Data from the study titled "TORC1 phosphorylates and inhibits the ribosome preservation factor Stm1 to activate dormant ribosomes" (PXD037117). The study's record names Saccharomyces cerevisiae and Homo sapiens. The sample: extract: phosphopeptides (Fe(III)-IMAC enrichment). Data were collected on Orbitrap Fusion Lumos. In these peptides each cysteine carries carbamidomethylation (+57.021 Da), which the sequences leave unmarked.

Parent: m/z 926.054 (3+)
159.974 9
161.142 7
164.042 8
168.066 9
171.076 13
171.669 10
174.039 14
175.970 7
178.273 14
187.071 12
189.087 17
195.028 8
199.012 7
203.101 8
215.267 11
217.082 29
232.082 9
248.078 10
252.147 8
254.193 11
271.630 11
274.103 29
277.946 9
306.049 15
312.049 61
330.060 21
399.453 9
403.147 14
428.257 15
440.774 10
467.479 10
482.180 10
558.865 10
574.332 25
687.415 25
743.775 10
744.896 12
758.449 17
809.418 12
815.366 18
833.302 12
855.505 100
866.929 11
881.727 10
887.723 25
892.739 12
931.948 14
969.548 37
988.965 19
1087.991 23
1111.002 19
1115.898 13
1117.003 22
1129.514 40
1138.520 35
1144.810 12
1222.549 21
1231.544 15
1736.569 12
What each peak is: y5 at 574.33, y6 at 687.42, y7 at 758.45, y8 at 855.51, y8++ at 428.26, y9 at 969.55, y13++ at 744.90, y14++ at 809.42, y15++ at 866.93, y17++ at 988.97, b2 at 217.08, b3 at 274.10, b4 at 403.15, y19-H3PO4++ at 1087.99, y20-H3PO4++ at 1138.52, y22-H3PO4++ at 1231.54, a2 at 189.09, internal EG at 187.07
Call: SEGETS(ph)EDEDEFDEKNPAIVQTAR (confidence 0.95)
Elemental formula: C110H171N30O52P
Calculated monoisotopic mass: 2775.1396 Da
Matched intensity: 44%
Backbone bonds with an ion: 12 of 23
Measured neutral mass: 2775.140 Da
Stretches of unproven order: S1-E2, T5-E7, D8-E9, F12-K15, V20-R24